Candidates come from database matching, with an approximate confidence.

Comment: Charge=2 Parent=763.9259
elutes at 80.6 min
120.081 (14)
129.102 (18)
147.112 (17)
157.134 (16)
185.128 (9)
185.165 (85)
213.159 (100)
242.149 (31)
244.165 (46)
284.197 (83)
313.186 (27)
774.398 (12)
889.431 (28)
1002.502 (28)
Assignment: LVALQLDGSGSELPK, confident, 99%
PTMs: none; Molecular formula: C67H115N17O23; Share of listed intensity explained: 97%; Backbone bonds with an ion: 7 of 14; Measured neutral mass: 1525.837 Da
Annotation: b2 213.159 | a2 185.165 | b3 284.197 | y2 244.165 | int LQ 242.149 | y9 889.431 | y10 1002.502 | int ALQ 313.186 | y1-H2O 129.102 | y1 147.112 | int AL-CO 157.134 | y8 774.398 | int AL 185.128

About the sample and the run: Taxonomy: Microbacterium sp. LEw-1055. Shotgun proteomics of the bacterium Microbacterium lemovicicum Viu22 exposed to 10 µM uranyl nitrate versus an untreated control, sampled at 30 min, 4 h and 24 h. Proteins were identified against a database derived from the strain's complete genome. Experimental condition: strain: Viu22. Proteins were proteolysed with trypsin. Instrument used: Q Exactive HF.